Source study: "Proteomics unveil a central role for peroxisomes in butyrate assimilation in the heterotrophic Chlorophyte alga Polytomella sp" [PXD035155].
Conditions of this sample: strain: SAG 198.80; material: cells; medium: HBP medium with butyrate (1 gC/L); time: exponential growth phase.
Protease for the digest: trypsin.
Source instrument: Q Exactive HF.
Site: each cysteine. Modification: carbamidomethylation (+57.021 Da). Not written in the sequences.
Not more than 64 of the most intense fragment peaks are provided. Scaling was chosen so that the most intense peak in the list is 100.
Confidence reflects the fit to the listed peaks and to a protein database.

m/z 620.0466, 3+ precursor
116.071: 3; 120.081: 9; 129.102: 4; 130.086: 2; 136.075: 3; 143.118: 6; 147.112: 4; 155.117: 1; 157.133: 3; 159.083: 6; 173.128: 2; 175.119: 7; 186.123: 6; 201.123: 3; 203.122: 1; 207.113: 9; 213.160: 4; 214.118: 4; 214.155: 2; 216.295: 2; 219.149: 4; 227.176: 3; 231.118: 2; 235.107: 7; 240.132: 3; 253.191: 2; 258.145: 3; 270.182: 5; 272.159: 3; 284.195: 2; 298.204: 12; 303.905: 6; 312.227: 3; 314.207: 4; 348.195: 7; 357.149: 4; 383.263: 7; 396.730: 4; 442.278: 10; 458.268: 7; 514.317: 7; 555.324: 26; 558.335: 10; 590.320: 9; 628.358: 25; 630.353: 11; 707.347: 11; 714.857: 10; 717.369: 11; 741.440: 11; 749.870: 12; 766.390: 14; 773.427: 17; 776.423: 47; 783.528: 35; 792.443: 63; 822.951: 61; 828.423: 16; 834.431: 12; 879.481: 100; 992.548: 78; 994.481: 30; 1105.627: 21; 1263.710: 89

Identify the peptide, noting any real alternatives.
{"VVLALVSALLSPHQAALR": "99%"}

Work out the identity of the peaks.
mz,ion
175.119,y(1)
558.335,y(5)
348.195,y(6)++
792.443,y(7)
396.730,y(7)++
879.481,y(8)
992.548,y(9)
1105.627,y(10)
1263.710,y(12)
312.227,b(3)
383.263,b(4)
741.440,b(15)-H2O++
173.128,LS-CO internal
201.123,LS internal
213.160,VL internal
227.176,LL internal
240.132,VSA-H2O internal
258.145,VSA internal
272.159,SAL internal
284.195,VLA internal
314.207,LLS internal

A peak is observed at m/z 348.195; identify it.
That's y(6)++ at m/z 348.195, in other words the last 6 residues (HQAALR), charge 2+.

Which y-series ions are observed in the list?
y1, y5, y6, y7, y8, y9, y10 and y12.